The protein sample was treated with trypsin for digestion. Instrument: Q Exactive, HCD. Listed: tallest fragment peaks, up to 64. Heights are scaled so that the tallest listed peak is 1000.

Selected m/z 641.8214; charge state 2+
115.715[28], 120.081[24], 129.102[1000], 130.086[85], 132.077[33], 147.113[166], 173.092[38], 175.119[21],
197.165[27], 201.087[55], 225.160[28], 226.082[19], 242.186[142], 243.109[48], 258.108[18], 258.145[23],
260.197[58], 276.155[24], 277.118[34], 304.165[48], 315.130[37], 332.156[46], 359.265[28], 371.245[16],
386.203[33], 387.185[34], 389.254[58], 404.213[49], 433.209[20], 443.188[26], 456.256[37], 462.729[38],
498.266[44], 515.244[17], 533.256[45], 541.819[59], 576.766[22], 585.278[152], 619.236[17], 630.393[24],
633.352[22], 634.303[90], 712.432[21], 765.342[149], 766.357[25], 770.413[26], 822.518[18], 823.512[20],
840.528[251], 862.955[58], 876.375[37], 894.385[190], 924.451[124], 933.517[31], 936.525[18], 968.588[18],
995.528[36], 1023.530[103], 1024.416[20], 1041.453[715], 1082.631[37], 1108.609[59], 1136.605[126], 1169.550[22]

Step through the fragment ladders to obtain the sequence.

With m/z 641.8214 and charge 2+, the precursor has a neutral mass of 1281.628 Da.

The y series goes from the C-terminus, and its starting value is water plus a proton (19.018):
y1 147.113: +128.095 = K
y2 276.155: +129.042 = E
y3 404.213: +128.058 = Q
y4 533.256: +129.043 = E
y5 634.303: +101.047 = T
y6 765.342: +131.039 = M
y7 894.385: +129.043 = E
y8 1041.453: +147.068 = F
y9 1169.550: +128.097 = K
From the last y ion to the intact peptide (MH+): 113.09 = L/I

b series, reading in from the N-terminus, initial value a proton (1.007):
b2 242.186: +241.179 = a gap consistent with K + L/I
b3 389.254: +147.068 = F

This spectrum was matched to LKFEMTEQEK, which has a computed mass of 1281.627 Da. Telling L from I takes more than these masses.

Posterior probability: 99%
Matched peaks: F immonium = 120.081; y1-H2O = 129.102; y1-NH3 = 130.086; y1 = 147.113; b2-NH3 = 225.160; b2 = 242.186; int(EQ) = 258.108; y2-H2O = 258.145; y2 = 276.155; int(FE) = 277.118; b3-H2O = 371.245; y3-H2O = 386.203; y3-NH3 = 387.185; b3 = 389.254; y3 = 404.213; y4-H2O = 515.244; y4 = 533.256; y9-NH3²⁺ = 576.766; y9²⁺ = 585.278; y5 = 634.303; y6 = 765.342; y7-H2O = 876.375; y7 = 894.385; y8 = 1041.453; y9 = 1169.550
Further peaks fit a co-eluting peptide: AENQPIRDVLK/2 at m/z 641.86, with b2 = 201.087; y2 = 260.197; b3 = 315.130; y3 = 359.265; b4 = 443.188; y5 = 630.393; y7 = 840.528; b8 = 924.451; y8 = 968.588; y9 = 1082.631; b10 = 1136.605